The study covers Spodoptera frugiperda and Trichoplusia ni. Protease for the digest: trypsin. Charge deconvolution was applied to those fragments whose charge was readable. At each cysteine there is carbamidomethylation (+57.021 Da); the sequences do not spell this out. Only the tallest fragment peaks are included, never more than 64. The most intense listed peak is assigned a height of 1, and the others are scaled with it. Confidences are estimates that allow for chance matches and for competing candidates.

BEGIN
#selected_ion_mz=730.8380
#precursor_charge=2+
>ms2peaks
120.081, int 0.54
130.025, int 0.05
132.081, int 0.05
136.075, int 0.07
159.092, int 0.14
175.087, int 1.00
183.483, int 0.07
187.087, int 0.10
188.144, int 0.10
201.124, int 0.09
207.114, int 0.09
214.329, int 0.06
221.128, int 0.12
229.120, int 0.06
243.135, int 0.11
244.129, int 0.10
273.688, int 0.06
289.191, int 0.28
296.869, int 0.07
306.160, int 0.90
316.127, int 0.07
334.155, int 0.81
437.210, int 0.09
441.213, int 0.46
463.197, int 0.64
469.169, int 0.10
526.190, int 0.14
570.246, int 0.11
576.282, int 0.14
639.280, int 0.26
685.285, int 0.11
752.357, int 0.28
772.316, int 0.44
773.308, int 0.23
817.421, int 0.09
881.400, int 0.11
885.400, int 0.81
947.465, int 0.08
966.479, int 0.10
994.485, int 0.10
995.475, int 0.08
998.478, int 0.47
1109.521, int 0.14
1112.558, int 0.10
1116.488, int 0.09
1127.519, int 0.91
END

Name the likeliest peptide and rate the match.
FWEIISDEHGID, firm, 99%

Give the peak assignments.
y4 at 441.213, y5 at 570.246, y6 at 685.285, y7 at 772.316, y8 at 885.400, y9 at 998.478, y10 at 1127.519, b2 at 334.155, b3 at 463.197, b4 at 576.282, y2-H2O at 229.120, y10-H2O at 1109.521, a2 at 306.160, int. IS at 201.124, int. EI at 243.135, int. WE at 316.127, int. SDEH at 469.169, immonium F at 120.081, immonium W at 159.092